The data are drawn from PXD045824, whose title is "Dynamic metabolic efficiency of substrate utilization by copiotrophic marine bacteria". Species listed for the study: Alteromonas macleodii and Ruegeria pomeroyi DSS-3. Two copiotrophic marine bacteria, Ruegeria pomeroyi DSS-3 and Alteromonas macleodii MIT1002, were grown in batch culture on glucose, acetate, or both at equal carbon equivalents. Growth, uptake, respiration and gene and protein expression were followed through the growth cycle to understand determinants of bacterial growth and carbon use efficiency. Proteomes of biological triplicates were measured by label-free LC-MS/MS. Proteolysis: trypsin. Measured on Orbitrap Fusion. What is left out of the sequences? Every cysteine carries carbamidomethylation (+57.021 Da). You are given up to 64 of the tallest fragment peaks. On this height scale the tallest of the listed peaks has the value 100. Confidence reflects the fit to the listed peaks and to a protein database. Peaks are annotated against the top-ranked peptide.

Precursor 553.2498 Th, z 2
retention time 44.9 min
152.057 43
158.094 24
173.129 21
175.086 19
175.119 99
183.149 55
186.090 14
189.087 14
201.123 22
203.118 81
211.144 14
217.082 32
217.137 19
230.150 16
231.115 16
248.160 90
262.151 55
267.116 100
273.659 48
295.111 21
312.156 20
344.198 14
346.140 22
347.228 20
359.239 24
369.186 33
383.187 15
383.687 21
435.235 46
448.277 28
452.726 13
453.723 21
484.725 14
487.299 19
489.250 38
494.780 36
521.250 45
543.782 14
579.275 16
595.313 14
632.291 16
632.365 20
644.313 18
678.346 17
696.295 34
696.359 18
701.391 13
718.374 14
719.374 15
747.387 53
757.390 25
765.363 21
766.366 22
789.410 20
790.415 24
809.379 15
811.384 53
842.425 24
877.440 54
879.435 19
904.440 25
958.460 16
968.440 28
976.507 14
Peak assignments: 248.160 -> y2 | 347.228 -> y3 | 448.277 -> y4 | 595.313 -> y5 | 696.359 -> y6 | 811.384 -> y7 | 958.460 -> y8 | 295.111 -> b2 | 230.150 -> y2-H2O | 632.365 -> y6-CH4SO | 678.346 -> y6-H2O | 747.387 -> y7-CH4SO | 231.115 -> b2-CH4SO | 346.140 -> b3-CH4SO | 267.116 -> a2 | 521.250 -> precursor-CH4SO++
What it could be:
#1 M(+15.99)FDTM(+15.99)TVTK | 0.99
PTMs: oxidation on M1 and oxidation on M5; Monoisotopic mass: 1104.4831 Da; Bonds covered: 7 of 8; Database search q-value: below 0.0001; Order not fixed by the main ion series: T8-K9